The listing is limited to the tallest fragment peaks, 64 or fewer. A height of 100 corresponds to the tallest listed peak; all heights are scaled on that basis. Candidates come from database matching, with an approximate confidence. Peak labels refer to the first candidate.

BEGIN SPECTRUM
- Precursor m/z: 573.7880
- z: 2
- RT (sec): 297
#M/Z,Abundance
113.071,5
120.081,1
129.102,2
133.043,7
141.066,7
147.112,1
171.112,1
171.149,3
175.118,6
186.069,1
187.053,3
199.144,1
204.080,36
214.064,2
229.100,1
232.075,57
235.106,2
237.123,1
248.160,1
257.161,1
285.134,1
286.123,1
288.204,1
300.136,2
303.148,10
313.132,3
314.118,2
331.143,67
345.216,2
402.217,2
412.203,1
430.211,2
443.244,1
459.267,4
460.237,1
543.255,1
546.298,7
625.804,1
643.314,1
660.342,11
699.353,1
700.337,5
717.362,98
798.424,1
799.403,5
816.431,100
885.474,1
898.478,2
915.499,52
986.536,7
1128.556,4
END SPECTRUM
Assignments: 175.118 is y1 +R | 288.204 is y2 +L | 459.267 is y4 +GN | 546.298 is y5 +S | 660.342 is y6 +N | 717.362 is y7 +G | 816.431 is y8 +V | 915.499 is y9 +V | 986.536 is y10 +A | 232.075 is b2 +C[+57.0215]A | 331.143 is b3 +V | 430.211 is b4 +V | 643.314 is y6-NH3 | 699.353 is y7-H2O | 700.337 is y7-NH3 | 798.424 is y8-H2O | 799.403 is y8-NH3 | 898.478 is y9-NH3 | 214.064 is b2-H2O | 313.132 is b3-H2O | 412.203 is b4-H2O | 133.043 is a1 | 204.080 is a2 | 303.148 is a3 | 402.217 is a4 | 171.112 is internal AV | 171.149 is internal VV-CO | 199.144 is internal VV
ID: C[+57.0215]AVVGNSGNLR
ID confidence: secure, 99%
Lower-ranked matches: nothing close
Chemical formula: C45H79N17O16S
Matched intensity: 92%

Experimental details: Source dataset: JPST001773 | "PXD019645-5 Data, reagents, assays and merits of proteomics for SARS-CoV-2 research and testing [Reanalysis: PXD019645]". Protein cleavage by trypsin. The data come from Orbitrap Fusion Lumos.